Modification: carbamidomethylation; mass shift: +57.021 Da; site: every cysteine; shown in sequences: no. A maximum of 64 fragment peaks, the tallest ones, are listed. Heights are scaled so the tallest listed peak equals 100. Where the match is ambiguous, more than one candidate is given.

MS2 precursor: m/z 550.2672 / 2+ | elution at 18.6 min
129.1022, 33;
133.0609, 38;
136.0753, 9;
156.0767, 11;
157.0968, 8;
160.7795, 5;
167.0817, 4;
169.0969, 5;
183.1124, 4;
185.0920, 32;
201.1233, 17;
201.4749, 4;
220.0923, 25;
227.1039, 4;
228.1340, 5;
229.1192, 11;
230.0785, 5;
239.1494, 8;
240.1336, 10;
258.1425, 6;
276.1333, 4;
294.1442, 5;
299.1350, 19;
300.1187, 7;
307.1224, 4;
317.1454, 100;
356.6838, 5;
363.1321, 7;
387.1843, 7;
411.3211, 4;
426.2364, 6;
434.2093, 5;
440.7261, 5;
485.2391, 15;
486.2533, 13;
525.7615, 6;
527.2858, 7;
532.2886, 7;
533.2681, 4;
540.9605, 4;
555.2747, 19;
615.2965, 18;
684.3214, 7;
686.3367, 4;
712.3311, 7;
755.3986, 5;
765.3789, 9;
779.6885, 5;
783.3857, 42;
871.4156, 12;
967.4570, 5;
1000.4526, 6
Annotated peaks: y1 +N = 133.0609 | y2 +S = 220.0923 | y3 +P = 317.1454 | y5 +PA = 485.2391 | y8 +KEE = 871.4156 | y9 +E = 1000.4526 | b2 +VE = 229.1192 | b4 +KE = 486.2533 | b5 +E = 615.2965 | b6^2 +P = 356.6838 | b7 +A = 783.3857 | b8^2 +P = 440.7261 | b9 +S = 967.4570 | y3-H2O = 299.1350 | y3-NH3 = 300.1187 | b7-H2O = 765.3789 | a2 = 201.1233 | internal PS-CO = 157.0968 | internal PS-H2O = 167.0817 | internal PA = 169.0969 | internal PS = 185.0920 | internal EP = 227.1039 | internal EK-H2O = 240.1336 | internal EK = 258.1425 | internal EKE = 387.1843
Suggested sequence: VEKEEPAPSN (0.99)
PTMs: none
Molecular formula: C46H74N12O19
Calculated monoisotopic mass: 1098.5193 Da
Mass error: +0.5 ppm
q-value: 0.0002
Species: Homo sapiens

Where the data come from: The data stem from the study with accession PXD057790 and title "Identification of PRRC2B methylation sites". Species of origin: Homo sapiens. Conditions of this sample: strain: HEK 293T; extract: chymotrypsin digest. Proteolysis was carried out with chymotrypsin. Spectra were acquired by HCD fragmentation; the instrument was Q Exactive.